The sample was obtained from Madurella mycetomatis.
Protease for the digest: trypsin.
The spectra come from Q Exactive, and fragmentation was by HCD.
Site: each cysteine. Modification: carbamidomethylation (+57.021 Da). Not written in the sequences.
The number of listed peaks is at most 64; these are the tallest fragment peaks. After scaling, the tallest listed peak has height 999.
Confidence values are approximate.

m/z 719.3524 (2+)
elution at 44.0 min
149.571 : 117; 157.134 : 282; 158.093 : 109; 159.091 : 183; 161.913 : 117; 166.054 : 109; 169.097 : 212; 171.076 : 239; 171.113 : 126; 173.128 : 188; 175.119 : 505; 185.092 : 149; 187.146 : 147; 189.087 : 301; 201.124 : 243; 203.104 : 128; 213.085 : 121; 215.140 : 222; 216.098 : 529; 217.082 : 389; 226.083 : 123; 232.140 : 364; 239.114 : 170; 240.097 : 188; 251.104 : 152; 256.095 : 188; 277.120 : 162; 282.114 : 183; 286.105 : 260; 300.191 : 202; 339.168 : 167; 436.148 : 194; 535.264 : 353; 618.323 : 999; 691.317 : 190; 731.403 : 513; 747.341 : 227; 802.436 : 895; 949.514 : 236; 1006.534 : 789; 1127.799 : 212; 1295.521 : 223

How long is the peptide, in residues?
Residue count: 14.

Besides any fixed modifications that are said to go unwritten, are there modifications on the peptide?
No, none to report.

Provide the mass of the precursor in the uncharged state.
(m/z − 1.00728) × 2 = 1436.690 Da.

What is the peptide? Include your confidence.
TDSQGFAIGSIEGR (99%)

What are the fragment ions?
158.093 → y1-NH3
171.113 → internal-IG
173.128 → internal-SI-CO
175.119 → y1
189.087 → a2
201.124 → internal-SI
216.098 → internal-SQ
217.082 → b2
232.140 → y2
286.105 → b3-H2O
618.323 → y6
731.403 → y7
802.436 → y8
949.514 → y9
1006.534 → y10

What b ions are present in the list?
b2.

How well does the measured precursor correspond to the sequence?
Calculated m/z 719.3521 implies an error of +0.5 ppm.

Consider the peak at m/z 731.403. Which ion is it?
m/z 731.403 is y7: the last 7 residues (IGSIEGR), charge 1+.

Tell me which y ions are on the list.
y1, y2, y6, y7, y8, y9 and y10.